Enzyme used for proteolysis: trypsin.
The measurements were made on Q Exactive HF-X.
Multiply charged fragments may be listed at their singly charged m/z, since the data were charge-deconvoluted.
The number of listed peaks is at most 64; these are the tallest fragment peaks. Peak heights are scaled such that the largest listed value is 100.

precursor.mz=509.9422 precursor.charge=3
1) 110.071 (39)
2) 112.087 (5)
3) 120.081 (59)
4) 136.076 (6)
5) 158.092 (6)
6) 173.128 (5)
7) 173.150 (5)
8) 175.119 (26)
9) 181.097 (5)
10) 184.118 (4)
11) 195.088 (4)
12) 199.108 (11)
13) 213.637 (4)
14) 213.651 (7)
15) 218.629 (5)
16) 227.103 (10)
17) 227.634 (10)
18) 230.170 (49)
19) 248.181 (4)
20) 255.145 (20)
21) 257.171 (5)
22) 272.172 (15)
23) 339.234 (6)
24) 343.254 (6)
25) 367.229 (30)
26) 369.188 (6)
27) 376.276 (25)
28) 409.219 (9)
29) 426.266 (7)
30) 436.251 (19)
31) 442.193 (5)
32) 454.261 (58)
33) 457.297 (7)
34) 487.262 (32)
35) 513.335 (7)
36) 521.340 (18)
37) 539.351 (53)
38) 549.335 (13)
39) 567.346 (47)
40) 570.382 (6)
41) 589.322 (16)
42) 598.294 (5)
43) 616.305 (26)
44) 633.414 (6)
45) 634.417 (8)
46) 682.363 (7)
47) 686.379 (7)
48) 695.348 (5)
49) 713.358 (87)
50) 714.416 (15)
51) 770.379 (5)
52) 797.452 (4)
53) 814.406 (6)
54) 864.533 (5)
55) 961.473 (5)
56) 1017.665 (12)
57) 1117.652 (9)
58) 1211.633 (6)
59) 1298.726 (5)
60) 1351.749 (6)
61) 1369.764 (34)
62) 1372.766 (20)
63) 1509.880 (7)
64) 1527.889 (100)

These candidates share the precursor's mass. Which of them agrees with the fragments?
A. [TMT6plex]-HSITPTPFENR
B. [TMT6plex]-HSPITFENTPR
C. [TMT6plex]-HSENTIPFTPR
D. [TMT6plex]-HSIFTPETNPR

D ([TMT6plex]-HSIFTPETNPR).

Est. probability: 99%
Interpreted peaks: 110.071 is imm. H, 112.087 is imm. R-NH3, 120.081 is imm. F, 158.092 is y1-NH3, 175.119 is y1, 181.097 is TP-H2O internal, 184.118 is b1++, 199.108 is TP internal, 218.629 is b2-H2O++, 227.103 is PE internal, 227.634 is b2++, 230.170 is tag ion, 255.145 is y2-NH3, 272.172 is y2, 339.234 is a1, 367.229 is b1, 369.188 is y3-NH3, 426.266 is a2, 436.251 is b2-H2O, 442.193 is PETN internal, 454.261 is b2, 487.262 is y4, 539.351 is a3, 549.335 is b3-H2O, 567.346 is b3, 598.294 is y5-H2O, 616.305 is y5, 695.348 is y6-H2O, 713.358 is y6, 714.416 is b4, 797.452 is b5-H2O, 814.406 is y7, 961.473 is y8